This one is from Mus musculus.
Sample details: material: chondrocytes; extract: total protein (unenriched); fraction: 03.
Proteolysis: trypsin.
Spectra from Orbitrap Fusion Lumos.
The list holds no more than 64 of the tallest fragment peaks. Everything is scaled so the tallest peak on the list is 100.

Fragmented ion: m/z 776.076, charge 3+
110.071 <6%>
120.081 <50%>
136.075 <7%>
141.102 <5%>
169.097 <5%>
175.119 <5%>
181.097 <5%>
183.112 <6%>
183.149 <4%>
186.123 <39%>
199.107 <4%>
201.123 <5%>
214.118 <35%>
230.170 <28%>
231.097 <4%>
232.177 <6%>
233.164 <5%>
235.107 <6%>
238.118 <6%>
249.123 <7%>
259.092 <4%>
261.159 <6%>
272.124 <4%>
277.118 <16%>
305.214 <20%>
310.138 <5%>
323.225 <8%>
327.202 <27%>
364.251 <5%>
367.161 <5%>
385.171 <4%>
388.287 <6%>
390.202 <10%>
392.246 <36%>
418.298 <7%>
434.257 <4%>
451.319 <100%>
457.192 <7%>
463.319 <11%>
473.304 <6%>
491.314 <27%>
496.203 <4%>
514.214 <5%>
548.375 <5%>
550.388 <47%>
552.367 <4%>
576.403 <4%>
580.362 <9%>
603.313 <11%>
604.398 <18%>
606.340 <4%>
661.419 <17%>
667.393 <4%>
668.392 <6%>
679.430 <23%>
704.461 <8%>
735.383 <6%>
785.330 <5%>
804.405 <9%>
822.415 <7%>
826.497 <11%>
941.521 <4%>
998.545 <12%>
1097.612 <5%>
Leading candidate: NVIFEIGPTEEVGDFEVK[TMTpro]
Est. probability: 0.99
Modifications: a TMTpro tag on K18 | Elemental formula: C100[13C]7H165N21[15N]2O34 | Theoretical neutral mass: 2325.2065 Da | Precursor neutral mass: 2325.206 Da | Order taken from the database: N1-V2, F4-E5, I6-E11
Assigned peaks: 120.081 imm F, 181.097 int. PT-H2O, 186.123 a2, 199.107 int. PT, 214.118 b2, 231.097 int. TE, 233.164 int. IF-CO, 249.123 int. FE-CO, 259.092 int. EE, 261.159 int. IF, 272.124 int. VGD, 277.118 int. FE, 305.214 tag ion, 327.202 b3, 385.171 int. GPTE, 390.202 int. IFE, 451.319 y1, 457.192 int. PTEE, 550.388 y2, 603.313 b5, 661.419 y3-H2O, 679.430 y3, 826.497 y4, 941.521 y5, 998.545 y6, 1097.612 y7